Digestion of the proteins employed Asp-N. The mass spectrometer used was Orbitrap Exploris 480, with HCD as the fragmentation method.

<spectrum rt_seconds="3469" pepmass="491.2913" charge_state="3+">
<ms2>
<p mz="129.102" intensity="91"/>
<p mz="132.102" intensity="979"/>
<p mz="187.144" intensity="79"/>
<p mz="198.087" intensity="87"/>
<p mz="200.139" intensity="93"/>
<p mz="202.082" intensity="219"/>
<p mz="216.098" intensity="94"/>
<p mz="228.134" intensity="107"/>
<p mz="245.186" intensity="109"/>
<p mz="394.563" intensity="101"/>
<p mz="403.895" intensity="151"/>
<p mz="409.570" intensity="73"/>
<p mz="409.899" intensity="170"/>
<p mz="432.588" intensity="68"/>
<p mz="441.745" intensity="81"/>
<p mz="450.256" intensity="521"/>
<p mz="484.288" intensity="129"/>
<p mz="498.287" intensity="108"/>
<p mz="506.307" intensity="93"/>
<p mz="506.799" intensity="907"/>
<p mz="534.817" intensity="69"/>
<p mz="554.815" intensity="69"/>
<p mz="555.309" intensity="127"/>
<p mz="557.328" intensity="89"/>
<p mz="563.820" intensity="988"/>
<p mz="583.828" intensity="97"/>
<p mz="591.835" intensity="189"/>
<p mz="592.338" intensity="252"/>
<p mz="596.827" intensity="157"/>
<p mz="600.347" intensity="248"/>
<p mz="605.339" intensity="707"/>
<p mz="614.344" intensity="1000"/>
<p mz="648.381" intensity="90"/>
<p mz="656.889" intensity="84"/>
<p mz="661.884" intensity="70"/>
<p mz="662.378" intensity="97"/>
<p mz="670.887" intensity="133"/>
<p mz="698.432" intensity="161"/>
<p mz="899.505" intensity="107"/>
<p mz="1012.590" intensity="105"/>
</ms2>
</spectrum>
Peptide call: DRKKAVSNINTLL (near certain)
Modified residues: none | Molecular formula: C63H114N20O20 | Theoretical neutral mass: 1470.8518 Da | Precursor error: +0.2 ppm | Share of listed intensity explained: 75% | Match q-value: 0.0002
Identified fragments: 132.102 = y1, 198.087 = internal NT-H2O, 200.139 = internal KA, 202.082 = internal SN, 216.098 = internal NT, 228.134 = internal NI, 245.186 = y2, 441.745 = b8-NH3^2+, 450.256 = b8^2+, 498.287 = b9-NH3^2+, 506.799 = b9^2+, 554.815 = b10-H2O^2+, 555.309 = b10-NH3^2+, 563.820 = b10^2+, 605.339 = b11-H2O^2+, 614.344 = b11^2+, 661.884 = b12-H2O^2+, 662.378 = b12-NH3^2+, 670.887 = b12^2+, 698.432 = b6, 899.505 = b8, 1012.590 = b9